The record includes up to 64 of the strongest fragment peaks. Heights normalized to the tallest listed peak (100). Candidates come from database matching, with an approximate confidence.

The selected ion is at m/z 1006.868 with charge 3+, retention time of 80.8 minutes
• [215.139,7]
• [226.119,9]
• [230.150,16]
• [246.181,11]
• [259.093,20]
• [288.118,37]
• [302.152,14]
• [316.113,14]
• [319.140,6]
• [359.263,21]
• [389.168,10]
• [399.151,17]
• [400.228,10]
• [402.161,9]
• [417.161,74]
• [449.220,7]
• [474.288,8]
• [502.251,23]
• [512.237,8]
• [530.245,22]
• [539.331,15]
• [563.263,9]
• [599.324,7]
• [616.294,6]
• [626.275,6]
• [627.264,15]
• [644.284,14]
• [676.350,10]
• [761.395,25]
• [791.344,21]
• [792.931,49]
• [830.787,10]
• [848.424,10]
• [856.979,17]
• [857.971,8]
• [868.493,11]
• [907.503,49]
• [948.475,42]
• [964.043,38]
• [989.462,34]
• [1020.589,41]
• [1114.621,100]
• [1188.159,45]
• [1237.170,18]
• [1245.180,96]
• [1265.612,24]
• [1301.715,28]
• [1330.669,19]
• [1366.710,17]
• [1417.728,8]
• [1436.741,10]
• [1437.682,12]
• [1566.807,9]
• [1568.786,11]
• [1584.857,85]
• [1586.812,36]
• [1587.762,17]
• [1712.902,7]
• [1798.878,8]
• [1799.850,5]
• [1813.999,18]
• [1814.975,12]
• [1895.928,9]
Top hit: TGEEINFGMLITKPASEGATLRVEDLVK
Est. probability: 0.99
Calculated monoisotopic mass: 3017.5743 Da
Matched intensity: 69%
Backbone bonds with an ion: 14 of 27
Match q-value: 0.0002
Protein: Double-strand break repair protein MRE11 (Mre11, Q61216)
Protein's organism: Mus musculus
Order taken from the database: T1-E3, G8-M9, P14-E24
Fragment assignments: 1114.621 y_21 2+, 1245.180 y_23 2+, 1584.857 y_15, 417.161 b_4, 792.931 y_15 2+, 907.503 y_17 2+, 1188.159 y_22 2+, 1020.589 y_19 2+, 964.043 y_18 2+, 288.118 b_3, 1301.715 y_24 2+, 502.251 a_5, 530.245 b_5, 359.263 y_3, 259.093 internal EE, 1330.669 b_25 2+, 1813.999 y_17, 399.151 b_4-H2O, 856.979 y_16 2+, 230.150 internal TK, 627.264 b_6-NH3, 644.284 b_6, 316.113 internal GEE, 302.152 internal GML, 246.181 y_2, 389.168 a_4, 1436.741 b_27 2+, 474.288 y_4, 512.237 b_5-H2O, 215.139 internal IT, 449.220 internal FGML, 626.275 b_6-H2O, 616.294 a_6, 319.140 internal NFG

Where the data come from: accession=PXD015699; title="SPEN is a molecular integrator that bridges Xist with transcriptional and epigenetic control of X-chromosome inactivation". Sample source (organism): Mus musculus. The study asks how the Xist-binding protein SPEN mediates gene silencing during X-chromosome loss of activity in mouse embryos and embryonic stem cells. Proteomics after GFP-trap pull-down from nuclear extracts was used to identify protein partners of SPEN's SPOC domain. Digest: trypsin. Spectra from Q Exactive HF-X, fragmentation method HCD.